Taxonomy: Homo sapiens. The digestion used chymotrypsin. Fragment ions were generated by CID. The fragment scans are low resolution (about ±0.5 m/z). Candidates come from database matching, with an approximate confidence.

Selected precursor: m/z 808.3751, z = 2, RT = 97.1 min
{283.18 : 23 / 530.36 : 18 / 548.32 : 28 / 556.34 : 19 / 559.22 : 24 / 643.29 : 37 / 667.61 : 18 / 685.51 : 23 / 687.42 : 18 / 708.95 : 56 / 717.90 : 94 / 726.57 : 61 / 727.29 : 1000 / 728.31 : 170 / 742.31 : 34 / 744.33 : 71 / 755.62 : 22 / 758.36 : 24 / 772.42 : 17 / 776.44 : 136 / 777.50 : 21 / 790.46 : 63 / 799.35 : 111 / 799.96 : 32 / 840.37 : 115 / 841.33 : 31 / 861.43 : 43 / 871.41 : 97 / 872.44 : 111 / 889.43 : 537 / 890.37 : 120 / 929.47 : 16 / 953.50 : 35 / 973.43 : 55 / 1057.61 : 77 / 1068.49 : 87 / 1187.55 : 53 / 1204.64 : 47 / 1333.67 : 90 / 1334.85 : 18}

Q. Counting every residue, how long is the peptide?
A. The peptide is 14 residues long.

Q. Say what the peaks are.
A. y6 (727.29); y7 +I (840.37); y8 +L (953.50); y9 +D (1068.49); y12^2+ +SDV (685.51); b5 (548.32); b7 +DL (776.44); b8 +I (889.43); b13^2+ (742.31); b5-H2O (530.36); b7-H2O (758.36); b8-H2O (871.41); b8-NH3 (872.44); a8 (861.43); parent-H2O^2+ (799.35); y6 isotope (728.31); b7 isotope (777.50); y7 isotope (841.33); b8 isotope (890.37)

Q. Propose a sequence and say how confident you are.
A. VFSDVDLIPMNDHN [0.99]